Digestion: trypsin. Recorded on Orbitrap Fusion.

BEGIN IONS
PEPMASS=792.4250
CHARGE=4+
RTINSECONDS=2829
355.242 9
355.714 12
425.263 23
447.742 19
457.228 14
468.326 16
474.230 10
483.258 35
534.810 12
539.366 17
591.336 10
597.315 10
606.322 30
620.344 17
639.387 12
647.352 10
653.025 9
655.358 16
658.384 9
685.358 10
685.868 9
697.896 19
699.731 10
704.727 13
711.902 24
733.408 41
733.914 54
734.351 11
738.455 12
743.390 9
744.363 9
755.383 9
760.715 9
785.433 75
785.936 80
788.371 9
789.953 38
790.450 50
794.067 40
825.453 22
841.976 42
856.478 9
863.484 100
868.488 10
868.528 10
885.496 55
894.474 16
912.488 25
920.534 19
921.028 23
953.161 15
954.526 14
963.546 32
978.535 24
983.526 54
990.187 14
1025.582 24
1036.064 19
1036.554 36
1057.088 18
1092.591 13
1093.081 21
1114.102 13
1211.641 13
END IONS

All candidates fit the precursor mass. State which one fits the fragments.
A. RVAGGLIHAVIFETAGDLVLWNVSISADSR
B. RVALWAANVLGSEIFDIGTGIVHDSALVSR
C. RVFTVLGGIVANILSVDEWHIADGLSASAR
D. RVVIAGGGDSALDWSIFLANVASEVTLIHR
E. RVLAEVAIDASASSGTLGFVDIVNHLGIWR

Candidate D: RVVIAGGGDSALDWSIFLANVASEVTLIHR.

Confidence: confident
Peak assignments:
425.263,y3
639.387,y5
738.455,y6
954.526,y8
1025.582,y9
655.358,y12++
711.902,y13++
785.433,y14++
841.976,y15++
885.496,y16++
978.535,y17++
1036.064,y18++
1092.591,y19++
355.242,b3
468.326,b4
539.366,b5
355.714,b8++
825.453,b9
912.488,b10
983.526,b11
1211.641,b13
606.322,b13++
894.474,b10-H2O
447.742,b10-H2O++
483.258,b11-H2O++
597.315,b13-H2O++
734.351,b15-NH3++
785.936,y14++ iso1